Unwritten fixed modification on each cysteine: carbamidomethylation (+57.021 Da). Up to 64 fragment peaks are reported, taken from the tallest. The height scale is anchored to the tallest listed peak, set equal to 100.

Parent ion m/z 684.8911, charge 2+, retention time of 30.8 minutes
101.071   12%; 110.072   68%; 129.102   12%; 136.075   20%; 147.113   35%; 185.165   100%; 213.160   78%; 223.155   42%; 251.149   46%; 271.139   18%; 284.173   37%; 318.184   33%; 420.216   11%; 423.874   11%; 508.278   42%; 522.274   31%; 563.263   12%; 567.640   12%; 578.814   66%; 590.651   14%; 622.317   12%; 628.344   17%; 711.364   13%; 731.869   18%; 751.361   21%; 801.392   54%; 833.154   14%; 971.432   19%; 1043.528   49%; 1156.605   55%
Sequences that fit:
- LVIK[+114.0429]NQQFHK (prob. 99%)
Calculated monoisotopic mass: 1367.7674 Da; Precursor mass error: +0.2 ppm; Matched intensity: 63%; Cleavages seen: 6 of 9; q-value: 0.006; Source protein: Non-POU domain-containing octamer-binding protein (Nono, Q99K48); Location: 242-251; Protein's organism: Mus musculus; Neutral mass: 1367.768 Da
Peak annotations: 147.113 y1; 284.173 y2; 801.392 y6; 1043.528 y7; 522.274 y7^2; 1156.605 y8; 578.814 y8^2; 628.344 y9^2; 213.160 b2; 129.102 y1-H2O; 185.165 a2; 101.071 imm Q; 110.072 imm H

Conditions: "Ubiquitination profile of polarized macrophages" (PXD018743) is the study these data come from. Sample from Mus musculus. Sample details: material: macrophages; treatment: interleukin-4; extract: K-ε-GG ubiquitin remnant peptide enrichment. Peptides were produced with trypsin as the protease. MS instrument: Q Exactive | fragmentation: HCD.